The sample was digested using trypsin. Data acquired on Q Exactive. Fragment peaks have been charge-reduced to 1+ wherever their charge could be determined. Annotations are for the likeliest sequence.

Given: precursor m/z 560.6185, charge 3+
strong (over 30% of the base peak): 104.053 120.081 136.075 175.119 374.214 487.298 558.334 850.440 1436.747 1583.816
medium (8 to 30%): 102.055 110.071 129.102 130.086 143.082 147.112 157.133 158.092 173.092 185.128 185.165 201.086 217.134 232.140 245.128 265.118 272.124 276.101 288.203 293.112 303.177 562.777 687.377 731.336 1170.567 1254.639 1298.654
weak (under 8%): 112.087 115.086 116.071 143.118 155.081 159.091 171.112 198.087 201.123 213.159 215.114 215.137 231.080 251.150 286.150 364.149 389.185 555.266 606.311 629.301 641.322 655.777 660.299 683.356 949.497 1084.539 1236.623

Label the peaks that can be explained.
175.119 y1 | 232.140 y2 | 303.177 y3 | 374.214 y4 | 487.298 y5 | 558.334 y6 | 687.377 y7 | 850.440 y8 | 276.101 b3 | 389.185 b4 | 660.299 b7 | 731.336 b8 | 158.092 y1-NH3 | 215.114 y2-NH3 | 286.150 y3-NH3 | 115.086 int. AA-CO | 143.082 int. AA | 143.118 int. AV-CO | 157.133 int. LA-CO | 171.112 int. AV | 173.092 int. AE-CO | 185.128 int. LA | 201.086 int. AE | 265.118 int. YE-CO | 272.124 int. AAE | 293.112 int. YE | 364.149 int. YEA | 102.055 imm. E | 104.053 imm. M | 112.087 imm. R-NH3 | 136.075 imm. Y

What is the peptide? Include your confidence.
#1 SGMLAAEAVYEAIAAGR	high, 99%

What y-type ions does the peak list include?
y1, y2, y3, y4, y5, y6, y7 and y8.